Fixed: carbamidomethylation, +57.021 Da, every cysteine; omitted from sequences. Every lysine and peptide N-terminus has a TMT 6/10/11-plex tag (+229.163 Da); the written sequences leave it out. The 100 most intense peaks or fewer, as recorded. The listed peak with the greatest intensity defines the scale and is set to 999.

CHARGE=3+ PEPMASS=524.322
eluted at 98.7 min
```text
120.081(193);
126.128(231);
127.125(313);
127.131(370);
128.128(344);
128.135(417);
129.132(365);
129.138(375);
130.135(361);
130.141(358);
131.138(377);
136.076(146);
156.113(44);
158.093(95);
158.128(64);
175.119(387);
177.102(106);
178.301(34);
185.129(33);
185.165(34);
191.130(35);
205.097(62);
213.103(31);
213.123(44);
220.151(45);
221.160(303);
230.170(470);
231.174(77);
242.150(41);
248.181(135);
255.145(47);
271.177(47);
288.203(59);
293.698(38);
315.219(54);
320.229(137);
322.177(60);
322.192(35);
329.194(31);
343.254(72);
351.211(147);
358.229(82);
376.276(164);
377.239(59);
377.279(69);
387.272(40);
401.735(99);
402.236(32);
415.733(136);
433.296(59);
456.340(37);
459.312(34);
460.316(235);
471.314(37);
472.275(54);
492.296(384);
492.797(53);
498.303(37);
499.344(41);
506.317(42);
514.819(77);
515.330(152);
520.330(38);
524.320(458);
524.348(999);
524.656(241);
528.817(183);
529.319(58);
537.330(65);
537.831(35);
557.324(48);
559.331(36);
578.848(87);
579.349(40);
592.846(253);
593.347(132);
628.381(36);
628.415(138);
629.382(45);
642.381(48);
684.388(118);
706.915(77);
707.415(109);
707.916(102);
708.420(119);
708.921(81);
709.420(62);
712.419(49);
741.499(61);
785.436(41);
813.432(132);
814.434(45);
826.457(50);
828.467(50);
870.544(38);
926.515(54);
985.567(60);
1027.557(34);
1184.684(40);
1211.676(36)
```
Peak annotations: y(1) +R 175.119, y(2) +L 288.203, y(3) +V 387.272, y(4) +Q 515.330, y(5) +L 628.415, y(6) +L 741.499, y(7) +E 870.544, y(8) +D 985.567, y(8)³⁺ 329.194, b(1) +I 343.254, b(3)²⁺ +SR 293.698, b(4)²⁺ +D 351.211, b(5)²⁺ +E 415.733, b(6)²⁺ +L 472.275, b(7)²⁺ +L 528.817, b(8) +Q 1184.684, b(8)²⁺ 592.846, b(9)²⁺ +V 642.381, y(1)-NH3 158.093, y(2)-NH3 271.177, y(4)-NH3 498.303, y(10)-NH3 1211.676, b(4)-NH3 684.388, b(5)-NH3 813.432, b(6)-NH3 926.515, precursor³⁺ 524.320, intact tag 230.170, reporter ion 126.128, reporter ion 127.125, reporter ion 127.131, reporter ion 128.128, reporter ion 128.135, reporter ion 129.132, reporter ion 129.138, reporter ion 130.135, reporter ion 130.141, reporter ion 131.138, intact tag+i 231.174, precursor³⁺+i 524.656, b(7)²⁺+i 529.319, b(8)²⁺+i 593.347, b(5)-NH3+i 814.434
Candidate: ISRDELLQVLR (0.99)
Chemical formula: C66[13C]4H124N19[15N]O20 | Calculated monoisotopic mass: 1569.9405 Da | Matched intensity: 58% | Backbone bonds with an ion: 9 of 10 | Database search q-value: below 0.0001 | Protein: Calcineurin B homologous protein 1 (Chp1, P61022) | Residues: 130-140 | Taxon: Mus musculus | Measured neutral mass: 1569.944 Da

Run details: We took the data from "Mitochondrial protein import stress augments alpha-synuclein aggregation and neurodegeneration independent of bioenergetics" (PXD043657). Source species: Mus musculus. Conditions of this sample: material: spinal cord, Triton X-100 insoluble fraction; extract: 0.5% Triton X-100 insoluble fraction. Digested with trypsin. Acquired on Orbitrap Fusion Lumos.